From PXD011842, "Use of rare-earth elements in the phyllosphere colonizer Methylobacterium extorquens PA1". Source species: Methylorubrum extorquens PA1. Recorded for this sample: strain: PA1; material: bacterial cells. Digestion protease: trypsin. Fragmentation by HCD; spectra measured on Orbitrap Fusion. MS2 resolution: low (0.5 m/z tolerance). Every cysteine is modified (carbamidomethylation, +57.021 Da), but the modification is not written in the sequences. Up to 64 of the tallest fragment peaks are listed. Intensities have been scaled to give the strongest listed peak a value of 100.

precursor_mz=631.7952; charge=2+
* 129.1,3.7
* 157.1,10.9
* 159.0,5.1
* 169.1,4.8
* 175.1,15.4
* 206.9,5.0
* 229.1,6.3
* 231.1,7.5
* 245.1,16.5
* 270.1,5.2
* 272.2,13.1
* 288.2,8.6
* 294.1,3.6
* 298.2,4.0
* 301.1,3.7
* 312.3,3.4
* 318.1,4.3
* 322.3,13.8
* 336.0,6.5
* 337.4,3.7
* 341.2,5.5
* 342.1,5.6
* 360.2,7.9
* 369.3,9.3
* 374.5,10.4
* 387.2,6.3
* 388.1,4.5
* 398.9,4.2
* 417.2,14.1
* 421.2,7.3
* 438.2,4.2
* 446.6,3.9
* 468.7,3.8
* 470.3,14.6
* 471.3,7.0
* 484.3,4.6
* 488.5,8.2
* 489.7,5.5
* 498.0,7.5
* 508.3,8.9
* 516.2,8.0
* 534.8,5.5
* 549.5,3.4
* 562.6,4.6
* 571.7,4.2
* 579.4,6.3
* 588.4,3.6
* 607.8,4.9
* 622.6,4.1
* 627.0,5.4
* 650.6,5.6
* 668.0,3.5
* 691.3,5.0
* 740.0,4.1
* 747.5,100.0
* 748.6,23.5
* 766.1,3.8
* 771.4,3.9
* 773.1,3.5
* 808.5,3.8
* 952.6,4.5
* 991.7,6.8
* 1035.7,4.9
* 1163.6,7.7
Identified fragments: 175.1: y1 +R, 322.3: y2 +F, 508.3: y3 +W, 579.4: y4 +A, 747.5: y6 +PA, 374.5: y6²⁺, 1163.6: y10, 157.1: b2 +VG, 272.2: b3 +D, 387.2: b4 +D, 516.2: b5 +E, 369.3: b4-H2O, 129.1: a2, 748.6: y6+i
Candidates:
- VGDDEPAAWFR (almost certain)
PTMs: none
Error: +2.5 ppm
Matched intensity: 46%
Bond coverage: 9 of 10
Stretches of unproven order: P6-A7